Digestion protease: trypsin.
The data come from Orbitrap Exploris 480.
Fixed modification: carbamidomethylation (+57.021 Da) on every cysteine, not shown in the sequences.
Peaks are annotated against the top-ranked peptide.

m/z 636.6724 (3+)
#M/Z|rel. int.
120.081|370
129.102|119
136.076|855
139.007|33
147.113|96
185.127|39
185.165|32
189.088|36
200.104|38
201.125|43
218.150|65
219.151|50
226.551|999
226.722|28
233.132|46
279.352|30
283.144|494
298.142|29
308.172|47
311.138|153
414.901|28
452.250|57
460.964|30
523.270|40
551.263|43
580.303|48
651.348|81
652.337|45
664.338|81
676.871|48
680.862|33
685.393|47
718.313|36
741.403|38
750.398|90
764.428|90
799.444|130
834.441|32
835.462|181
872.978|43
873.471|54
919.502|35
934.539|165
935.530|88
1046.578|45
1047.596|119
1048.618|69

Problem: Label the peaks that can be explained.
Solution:
120.08 immonium F
129.10 y1-18
136.08 immonium Y
147.11 y1
185.13 int. AL
200.10 int. AQ
201.13 y2-17
218.15 y2
283.14 a2
308.17 int. GHL
311.14 b2
452.25 y4
580.30 y5
651.35 y6
676.87 y13-17^2+
685.39 y13^2+
741.40 y14-17^2+
764.43 y7
799.44 y15^2+
835.46 y8
872.98 y16^2+
934.54 y9

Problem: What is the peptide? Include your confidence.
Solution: {"YFVEQGHLVALAQSFAK": 0.99}